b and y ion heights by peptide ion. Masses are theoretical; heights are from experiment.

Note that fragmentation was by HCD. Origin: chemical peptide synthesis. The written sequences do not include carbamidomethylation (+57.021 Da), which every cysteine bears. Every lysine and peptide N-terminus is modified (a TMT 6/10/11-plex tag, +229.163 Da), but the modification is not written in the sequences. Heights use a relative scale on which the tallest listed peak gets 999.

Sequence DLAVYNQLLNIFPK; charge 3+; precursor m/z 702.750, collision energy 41
1146.636		40 (b(8))
1033.552		190 (b(7))
960.608		20 (y(6))
905.493		190 (b(6))
847.524		60 (y(5))
791.450		360 (b(5))
733.481		40 (y(4))
628.387		999 (b(4))
620.397		300 (y(3))
529.318		529 (b(3))
473.328		929 (y(2))
458.281		110 (b(2))
376.276		330 (y(1))
345.197		70 (b(1))
237.168		40 (y(2)²⁺)

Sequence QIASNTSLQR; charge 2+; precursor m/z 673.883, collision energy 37
1172.647		166 (b(9))
1044.589		133 (b(8))
989.537		599 (y(9))
931.505		278 (b(7))
876.453		533 (y(8))
844.473		144 (b(6))
805.416		222 (y(7))
743.425		255 (b(5))
718.384		111 (y(6))
629.382		166 (b(4))
604.341		89 (y(5))
542.350		322 (b(3))
503.294		100 (y(4))
471.313		389 (b(2))
416.262		55 (y(3))
358.229		843 (b(1))
303.178		55 (y(2))
175.119		999 (y(1))

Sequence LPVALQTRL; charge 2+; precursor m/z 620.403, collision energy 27
897.552		629 (y(8))
851.555		30 (b(6))
800.499		10 (y(7))
723.497		40 (b(5))
701.430		20 (y(6))
630.393		20 (y(5))
610.413		60 (b(4))
554.856		170 (b(8)²⁺)
539.375		30 (b(3))
517.309		10 (y(4))
449.279		30 (y(8)²⁺)
389.251		20 (y(3))
343.254		999 (b(1))

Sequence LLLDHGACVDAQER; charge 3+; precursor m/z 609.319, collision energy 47
1005.442		80 (y(9))
948.420		40 (y(8))
877.383		60 (y(7))
717.353		60 (y(6))
684.449		999 (b(4))
618.284		110 (y(5))
569.422		200 (b(3))
555.302		20 (b(8)²⁺)
503.257		509 (y(4))
475.287		50 (b(7)²⁺)
456.338		579 (b(2))
439.768		200 (b(6)²⁺)
432.220		40 (y(3))
411.258		270 (b(5)²⁺)
343.254		659 (b(1))
304.162		70 (y(2))
175.119		430 (y(1))

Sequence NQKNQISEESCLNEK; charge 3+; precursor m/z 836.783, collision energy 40
1529.832		30 (b(9))
1437.709		40 (y(10))
1400.790		40 (b(8))
1324.625		240 (y(9))
1271.747		30 (b(7))
1237.593		80 (y(8))
1184.715		80 (b(6))
1108.551		140 (y(7))
1071.631		190 (b(5))
1067.036		30 (b(14)²⁺)
1002.515		50 (b(13)²⁺)
979.508		300 (y(6))
943.573		150 (b(4))
892.476		190 (y(5))
888.951		70 (b(11)²⁺)
829.530		80 (b(3))
808.936		130 (b(10)²⁺)
765.420		260 (b(9)²⁺)
732.445		300 (y(4))
700.899		290 (b(8)²⁺)
636.377		310 (b(7)²⁺)
619.361		579 (y(3))
592.861		320 (b(6)²⁺)
536.319		999 (b(5)²⁺)
505.318		380 (y(2))
472.290		509 (b(4)²⁺)
415.268		130 (b(3)²⁺)
376.276		719 (y(1))
344.213		290 (b(1))

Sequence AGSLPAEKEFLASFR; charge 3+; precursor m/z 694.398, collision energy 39
1523.842		230 (y(11))
1426.789		60 (y(10))
1355.752		30 (y(9))
1226.709		70 (y(8))
954.038		130 (b(14)²⁺)
890.993		110 (y(14)²⁺)
880.503		50 (b(13)²⁺)
869.452		140 (y(7))
862.483		30 (y(13)²⁺)
855.477		190 (b(7))
836.987		90 (b(12)²⁺)
818.967		50 (y(12)²⁺)
801.469		140 (b(11)²⁺)
762.425		370 (y(11)²⁺)
744.927		310 (b(10)²⁺)
740.409		360 (y(6))
726.435		160 (b(6))
713.898		20 (y(10)²⁺)
678.380		50 (y(9)²⁺)
671.393		390 (b(9)²⁺)
655.398		110 (b(5))
613.858		160 (y(8)²⁺)
606.871		150 (b(8)²⁺)
593.341		150 (y(5))
558.345		929 (b(4))
480.257		170 (y(4))
445.261		999 (b(3))
409.219		130 (y(3))
358.229		240 (b(2))
322.187		120 (y(2))
301.207		300 (b(1))
175.119		659 (y(1))
120.081		410 (imm(F))

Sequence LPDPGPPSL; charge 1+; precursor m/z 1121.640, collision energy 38
806.461		10 (b(6))
779.393		50 (y(8))
709.408		90 (b(5))
682.341		30 (y(7))
652.387		20 (b(4))
567.314		400 (y(6))
555.334		999 (b(3))
470.261		110 (y(5))
440.307		50 (b(2))
413.239		959 (y(4))
343.254		769 (b(1))
316.187		220 (y(3))
219.134		30 (y(2))